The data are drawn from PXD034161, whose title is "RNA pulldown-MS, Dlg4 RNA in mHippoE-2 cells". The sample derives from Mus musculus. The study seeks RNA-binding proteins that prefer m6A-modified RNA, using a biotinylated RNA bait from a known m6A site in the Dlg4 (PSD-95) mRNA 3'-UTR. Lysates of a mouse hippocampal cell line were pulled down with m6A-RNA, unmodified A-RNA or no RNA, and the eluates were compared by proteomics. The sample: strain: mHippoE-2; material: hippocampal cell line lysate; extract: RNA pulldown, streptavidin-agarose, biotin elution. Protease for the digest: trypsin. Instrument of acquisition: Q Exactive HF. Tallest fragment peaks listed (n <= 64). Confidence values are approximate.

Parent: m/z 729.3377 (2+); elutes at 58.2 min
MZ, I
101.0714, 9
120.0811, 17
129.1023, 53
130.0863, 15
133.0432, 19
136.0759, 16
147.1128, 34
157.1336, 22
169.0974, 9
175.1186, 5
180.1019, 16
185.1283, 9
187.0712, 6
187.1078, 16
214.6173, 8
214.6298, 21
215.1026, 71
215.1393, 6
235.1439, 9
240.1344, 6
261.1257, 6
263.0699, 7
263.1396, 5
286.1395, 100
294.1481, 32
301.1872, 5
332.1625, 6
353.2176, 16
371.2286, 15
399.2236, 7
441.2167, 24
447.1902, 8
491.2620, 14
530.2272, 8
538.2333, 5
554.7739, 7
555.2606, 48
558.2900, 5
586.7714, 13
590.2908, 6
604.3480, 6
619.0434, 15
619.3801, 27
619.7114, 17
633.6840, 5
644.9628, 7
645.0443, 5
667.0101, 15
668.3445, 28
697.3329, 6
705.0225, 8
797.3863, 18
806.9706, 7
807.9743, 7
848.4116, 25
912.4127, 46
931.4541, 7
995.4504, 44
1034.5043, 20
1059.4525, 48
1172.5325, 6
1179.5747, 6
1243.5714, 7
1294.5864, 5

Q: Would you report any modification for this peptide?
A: Yes, report oxidation on M5 and oxidation on M11.

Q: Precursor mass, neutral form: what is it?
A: Neutral mass: 1456.661 Da; formula: (m/z − 1.00728) × 2.

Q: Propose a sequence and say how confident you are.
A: VDALM(ox)DEINFM(ox)K - 99%

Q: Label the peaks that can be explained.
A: b3 (286.1395), b2 (215.1026), y1-H2O (129.1023), y8 (1059.4525), y4 (555.2606), y7 (912.4127), y8-CH4SO (995.4504), y1 (147.1128), y2 (294.1481), y5 (668.3445), y7-CH4SO (848.4116), y3 (441.2167), internal AL-CO (157.1336), y6 (797.3863), imm. F (120.0811), a2 (187.1078), y1-NH3 (130.0863), a4 (371.2286), y4-CH4SO (491.2620), y9++ (586.7714), internal AL (185.1283), internal DALM(ox) (447.1902), y8++ (530.2272), internal M(ox)D (263.0699), y10 (1243.5714), b4 (399.2236), y9-CH4SO++ (554.7739), y5-CH4SO (604.3480), internal DA (187.0712), y9 (1172.5325), internal ALM(ox) (332.1625), y10-CH4SO (1179.5747), internal LM(ox) (261.1257), prec-CH4SO++ (697.3329), y4-NH3 (538.2333)

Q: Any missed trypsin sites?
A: No site was missed.

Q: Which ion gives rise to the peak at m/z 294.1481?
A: m/z 294.1481 is due to y2, that is, the last 2 residues (MK), charge 1+.